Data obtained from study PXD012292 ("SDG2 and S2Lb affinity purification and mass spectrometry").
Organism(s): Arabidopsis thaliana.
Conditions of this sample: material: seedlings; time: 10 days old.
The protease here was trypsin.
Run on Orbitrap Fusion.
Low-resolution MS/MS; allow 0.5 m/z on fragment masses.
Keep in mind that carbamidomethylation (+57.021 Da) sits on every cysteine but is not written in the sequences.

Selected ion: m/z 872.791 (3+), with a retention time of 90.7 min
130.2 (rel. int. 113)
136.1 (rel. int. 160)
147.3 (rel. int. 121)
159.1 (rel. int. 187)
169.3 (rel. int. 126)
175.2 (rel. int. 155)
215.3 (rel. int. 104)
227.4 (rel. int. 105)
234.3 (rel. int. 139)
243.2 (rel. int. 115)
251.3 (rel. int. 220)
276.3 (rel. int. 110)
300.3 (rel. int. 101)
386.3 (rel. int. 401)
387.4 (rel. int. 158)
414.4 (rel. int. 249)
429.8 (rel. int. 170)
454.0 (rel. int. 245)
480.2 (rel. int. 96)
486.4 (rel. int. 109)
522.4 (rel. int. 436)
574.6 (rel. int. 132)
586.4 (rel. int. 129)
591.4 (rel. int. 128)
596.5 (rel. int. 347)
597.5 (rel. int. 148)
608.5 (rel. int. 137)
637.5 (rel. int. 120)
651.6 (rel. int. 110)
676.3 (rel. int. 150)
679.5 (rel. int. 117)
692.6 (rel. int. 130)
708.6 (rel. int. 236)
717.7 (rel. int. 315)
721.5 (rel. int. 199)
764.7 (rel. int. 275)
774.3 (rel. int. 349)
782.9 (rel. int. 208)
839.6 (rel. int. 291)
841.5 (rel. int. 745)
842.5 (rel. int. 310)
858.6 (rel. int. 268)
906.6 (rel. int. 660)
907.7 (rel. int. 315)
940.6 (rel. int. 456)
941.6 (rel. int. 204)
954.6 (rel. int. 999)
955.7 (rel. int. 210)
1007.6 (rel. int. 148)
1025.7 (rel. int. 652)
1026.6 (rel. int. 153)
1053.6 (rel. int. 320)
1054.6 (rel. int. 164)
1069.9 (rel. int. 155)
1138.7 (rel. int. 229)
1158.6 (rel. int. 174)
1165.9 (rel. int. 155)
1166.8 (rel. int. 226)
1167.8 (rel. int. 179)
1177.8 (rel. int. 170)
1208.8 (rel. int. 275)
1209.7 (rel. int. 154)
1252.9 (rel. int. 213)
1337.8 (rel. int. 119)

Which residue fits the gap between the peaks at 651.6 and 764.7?
With a residue mass of 113.1, leucine or isoleucine (L/I) matches the gap of 113.1.

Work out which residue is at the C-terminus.
The residue is arginine (R).

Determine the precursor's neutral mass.
The value is 2615.351 Da, the product of (m/z − 1.00728) and 3.

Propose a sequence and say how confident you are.
LHPFGVLWSELEGGSTPVNPLPNR, almost certain, 99%

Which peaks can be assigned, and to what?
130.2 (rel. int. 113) [unassigned]
136.1 (rel. int. 160) [unassigned]
147.3 (rel. int. 121) [unassigned]
159.1 (rel. int. 187) [immonium W]
169.3 (rel. int. 126) [unassigned]
175.2 (rel. int. 155) [y1]
215.3 (rel. int. 104) [unassigned]
227.4 (rel. int. 105) [unassigned]
234.3 (rel. int. 139) [unassigned]
243.2 (rel. int. 115) [unassigned]
251.3 (rel. int. 220) [b2]
276.3 (rel. int. 110) [unassigned]
300.3 (rel. int. 101) [unassigned]
386.3 (rel. int. 401) [y3]
387.4 (rel. int. 158) [unassigned]
414.4 (rel. int. 249) [unassigned]
429.8 (rel. int. 170) [unassigned]
454.0 (rel. int. 245) [y8 2+]
480.2 (rel. int. 96) [unassigned]
486.4 (rel. int. 109) [unassigned]
522.4 (rel. int. 436) [unassigned]
574.6 (rel. int. 132) [unassigned]
586.4 (rel. int. 129) [unassigned]
591.4 (rel. int. 128) [unassigned]
596.5 (rel. int. 347) [y5]
597.5 (rel. int. 148) [y5 isotope]
608.5 (rel. int. 137) [unassigned]
637.5 (rel. int. 120) [unassigned]
651.6 (rel. int. 110) [b6]
676.3 (rel. int. 150) [unassigned]
679.5 (rel. int. 117) [unassigned]
692.6 (rel. int. 130) [y6-H2O]
708.6 (rel. int. 236) [unassigned]
717.7 (rel. int. 315) [unassigned]
721.5 (rel. int. 199) [unassigned]
764.7 (rel. int. 275) [b7]
774.3 (rel. int. 349) [unassigned]
782.9 (rel. int. 208) [unassigned]
839.6 (rel. int. 291) [unassigned]
841.5 (rel. int. 745) [unassigned]
842.5 (rel. int. 310) [unassigned]
858.6 (rel. int. 268) [unassigned]
906.6 (rel. int. 660) [y8]
907.7 (rel. int. 315) [y8 isotope]
940.6 (rel. int. 456) [unassigned]
941.6 (rel. int. 204) [unassigned]
954.6 (rel. int. 999) [unassigned]
955.7 (rel. int. 210) [unassigned]
1007.6 (rel. int. 148) [y9]
1025.7 (rel. int. 652) [unassigned]
1026.6 (rel. int. 153) [unassigned]
1053.6 (rel. int. 320) [unassigned]
1054.6 (rel. int. 164) [unassigned]
1069.9 (rel. int. 155) [unassigned]
1138.7 (rel. int. 229) [unassigned]
1158.6 (rel. int. 174) [unassigned]
1165.9 (rel. int. 155) [unassigned]
1166.8 (rel. int. 226) [b10]
1167.8 (rel. int. 179) [b10 isotope]
1177.8 (rel. int. 170) [unassigned]
1208.8 (rel. int. 275) [y12]
1209.7 (rel. int. 154) [y12 isotope]
1252.9 (rel. int. 213) [unassigned]
1337.8 (rel. int. 119) [y13]

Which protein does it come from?
GYF domain-containing protein (At1g27430, F4HSW8), residues 676 to 699; the same sequence is also encoded elsewhere (other genes: 5).

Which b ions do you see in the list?
b2, b6, b7 and b10.

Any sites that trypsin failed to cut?
No missed sites.